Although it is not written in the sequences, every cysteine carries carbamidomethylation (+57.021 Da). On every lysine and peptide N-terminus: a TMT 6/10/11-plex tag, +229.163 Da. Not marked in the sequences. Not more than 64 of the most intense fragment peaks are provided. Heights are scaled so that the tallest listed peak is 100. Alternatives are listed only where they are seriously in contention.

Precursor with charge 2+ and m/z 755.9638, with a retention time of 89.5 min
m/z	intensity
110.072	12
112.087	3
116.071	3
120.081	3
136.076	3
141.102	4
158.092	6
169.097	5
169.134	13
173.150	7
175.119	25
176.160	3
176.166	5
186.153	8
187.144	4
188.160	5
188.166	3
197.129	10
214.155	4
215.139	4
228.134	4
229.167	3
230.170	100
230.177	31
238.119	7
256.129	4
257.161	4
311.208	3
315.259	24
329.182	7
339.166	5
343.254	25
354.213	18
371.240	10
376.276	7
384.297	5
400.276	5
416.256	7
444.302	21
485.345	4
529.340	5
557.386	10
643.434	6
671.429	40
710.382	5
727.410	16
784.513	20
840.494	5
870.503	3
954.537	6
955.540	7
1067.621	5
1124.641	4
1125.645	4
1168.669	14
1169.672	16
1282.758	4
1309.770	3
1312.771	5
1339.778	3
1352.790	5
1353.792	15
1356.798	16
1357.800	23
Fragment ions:
  175.119 y1
  371.240 y3
  727.410 y7
  840.494 y8
  954.537 y9
  1067.621 y10
  1168.669 y11
  343.254 b1
  444.302 b2
  557.386 b3
  671.429 b4
  784.513 b5
  158.092 y1-NH3
  257.161 y2-NH3
  354.213 y3-NH3
  710.382 y7-NH3
  315.259 a1
  643.434 a4
  238.119 int. PAS-H2O
  256.129 int. PAS
  329.182 int. TLN
  112.087 imm R-NH3
  230.170 intact tag
  955.540 y9 M+1
  1169.672 y11 M+1
Suggested sequence: ITLNLPASTPVR
Posterior probability: 0.99
Calculated monoisotopic mass: 1509.9082 Da | Matched intensity: 61% | Organism: Homo sapiens | Precursor neutral mass: 1509.913 Da | Stretches of unproven order: P6-T9, P10-V11

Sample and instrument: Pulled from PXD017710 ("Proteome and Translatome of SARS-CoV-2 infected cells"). The sample originates from Homo sapiens. Sample details: run type: fraction series; material: cells; fraction: 7. For digestion, trypsin was used. How were the spectra acquired? On Q Exactive HF, using HCD.